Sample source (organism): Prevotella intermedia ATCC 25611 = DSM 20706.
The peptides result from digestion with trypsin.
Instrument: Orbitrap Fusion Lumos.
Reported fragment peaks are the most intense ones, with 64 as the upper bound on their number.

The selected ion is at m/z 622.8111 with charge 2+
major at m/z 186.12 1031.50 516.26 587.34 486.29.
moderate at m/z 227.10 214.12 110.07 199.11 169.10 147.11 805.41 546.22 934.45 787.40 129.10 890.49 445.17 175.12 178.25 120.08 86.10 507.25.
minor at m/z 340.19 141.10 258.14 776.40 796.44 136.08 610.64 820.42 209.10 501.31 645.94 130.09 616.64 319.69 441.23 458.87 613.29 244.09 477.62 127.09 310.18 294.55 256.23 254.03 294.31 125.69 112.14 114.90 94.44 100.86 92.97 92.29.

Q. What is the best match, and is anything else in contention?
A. {"NVPEW(diox)TPIEK": 0.90}

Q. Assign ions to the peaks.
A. imm(L/I) = 86.10, y1-H2O = 129.10, y1-NH3 = 130.09, y1 = 147.11, a2 = 186.12, int(TP) = 199.11, b2 = 214.12, int(PE) = 227.10, y2-H2O = 258.14, int(PIE) = 340.19, int(TPIE) = 441.23, int(PEW(diox)) = 445.17, y4 = 486.29, y8-H2O^2 = 507.25, y8^2 = 516.26, int(PEW(diox)T) = 546.22, y5 = 587.34, y6-H2O = 787.40, y6 = 805.41, y7 = 934.45, y8 = 1031.50

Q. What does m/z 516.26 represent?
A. At m/z 516.26: y8^2, corresponding to the last 8 residues (PEWTPIEK), charge 2+.

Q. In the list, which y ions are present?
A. y1, y4, y5, y6, y7 and y8.

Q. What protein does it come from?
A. Internalin-like protein (PI172_0305, A0AAD1BGH2), residues 514 to 523 (not unique: other genes encoding it, 7).

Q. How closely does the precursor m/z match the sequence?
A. From the calculated m/z, 622.8115, an error of -0.7 ppm follows.